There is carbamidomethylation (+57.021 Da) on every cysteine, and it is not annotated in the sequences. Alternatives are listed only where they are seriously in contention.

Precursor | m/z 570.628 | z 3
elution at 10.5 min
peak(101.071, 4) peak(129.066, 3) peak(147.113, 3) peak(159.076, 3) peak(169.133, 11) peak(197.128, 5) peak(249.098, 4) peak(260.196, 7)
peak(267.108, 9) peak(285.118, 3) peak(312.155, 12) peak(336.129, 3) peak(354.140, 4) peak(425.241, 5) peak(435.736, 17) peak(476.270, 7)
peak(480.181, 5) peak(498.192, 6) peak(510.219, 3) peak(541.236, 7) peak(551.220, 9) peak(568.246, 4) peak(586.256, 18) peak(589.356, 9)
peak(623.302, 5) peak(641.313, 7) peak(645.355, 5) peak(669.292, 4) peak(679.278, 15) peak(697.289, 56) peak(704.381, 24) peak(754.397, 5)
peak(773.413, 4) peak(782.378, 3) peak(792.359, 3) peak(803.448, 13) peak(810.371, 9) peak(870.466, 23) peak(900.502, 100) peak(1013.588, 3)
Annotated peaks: 147.113 y1, 260.196 y2, 476.270 y4, 589.356 y5, 704.381 y6, 803.448 y7, 900.502 y8, 1013.588 y9, 267.108 b2, 354.140 b3, 498.192 b5, 285.118 b6^2, 697.289 b7, 810.371 b8, 782.378 b15^2, 249.098 b2-H2O, 336.129 b3-H2O, 480.181 b5-H2O, 551.220 b6-H2O, 679.278 b7-H2O, 792.359 b8-H2O, 669.292 a7, 129.066 internal-GA, 169.133 internal-PV-CO, 197.128 internal-PV, 312.155 internal-PVD, 425.241 internal-IPVD, 641.313 internal-PVDLSE, 101.071 imm(Q)
Match: EHSSGAQIPVDLSELK 0.99
PTMs: none
Chemical formula: C73H120N20O27
Backbone bonds with an ion: 12 of 15
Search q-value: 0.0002

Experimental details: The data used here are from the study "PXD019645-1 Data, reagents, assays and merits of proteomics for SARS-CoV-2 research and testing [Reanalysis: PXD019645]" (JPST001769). Cell line proteomes, likely fractionated for deep coverage and in part stable isotope labelled; LC-MS/MS on Orbitrap Fusion Lumos; reprocessed with MaxQuant. For digestion, trypsin was used. Spectra from Orbitrap Fusion Lumos.